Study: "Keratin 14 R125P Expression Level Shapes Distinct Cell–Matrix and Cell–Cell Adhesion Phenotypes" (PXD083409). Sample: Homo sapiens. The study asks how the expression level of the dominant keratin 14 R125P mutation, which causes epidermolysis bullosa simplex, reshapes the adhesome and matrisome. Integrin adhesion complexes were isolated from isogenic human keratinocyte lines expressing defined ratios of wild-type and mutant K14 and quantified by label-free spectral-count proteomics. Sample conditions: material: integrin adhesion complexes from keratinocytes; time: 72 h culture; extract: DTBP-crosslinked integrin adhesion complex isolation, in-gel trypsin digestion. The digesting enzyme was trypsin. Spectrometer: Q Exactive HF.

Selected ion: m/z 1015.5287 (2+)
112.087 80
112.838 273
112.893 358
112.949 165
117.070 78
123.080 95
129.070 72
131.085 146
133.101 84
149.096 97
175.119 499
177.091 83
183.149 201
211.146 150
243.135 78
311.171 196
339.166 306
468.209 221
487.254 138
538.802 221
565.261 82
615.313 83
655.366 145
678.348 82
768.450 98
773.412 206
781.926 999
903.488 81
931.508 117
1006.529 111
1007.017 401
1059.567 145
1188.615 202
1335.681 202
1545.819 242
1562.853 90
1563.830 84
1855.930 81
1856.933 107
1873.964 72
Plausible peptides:
  [-17.0265]-QNLEPLFEQYINNLRR (probable, 90%)
Molecular formula: C91H140N26O27
Precursor mass error: +2.3 ppm
Intensity explained: 76%
Neutral mass: 2029.043 Da
Marked peaks:
112.087 80 immonium R-NH3
112.838 273 ?
112.893 358 ?
112.949 165 ?
117.070 78 ?
123.080 95 ?
129.070 72 ?
131.085 146 ?
133.101 84 ?
149.096 97 ?
175.119 499 y1
177.091 83 ?
183.149 201 int. PL-CO
211.146 150 int. PL
243.135 78 int. LE
311.171 196 a3
339.166 306 b3
468.209 221 b4
487.254 138 int. EPLF
538.802 221 y8^2
565.261 82 b5
615.313 83 int. PLFEQ
655.366 145 y5-NH3
678.348 82 b6
768.450 98 y6-NH3
773.412 206 y12-NH3^2
781.926 999 y12^2
903.488 81 ?
931.508 117 y7-NH3
1006.529 111 precursor-H2O^2
1007.017 401 precursor-NH3^2
1059.567 145 y8-NH3
1188.615 202 y9-NH3
1335.681 202 y10-NH3
1545.819 242 y12-NH3
1562.853 90 y12
1563.830 84 ?
1855.930 81 b15
1856.933 107 b15 13C
1873.964 72 ?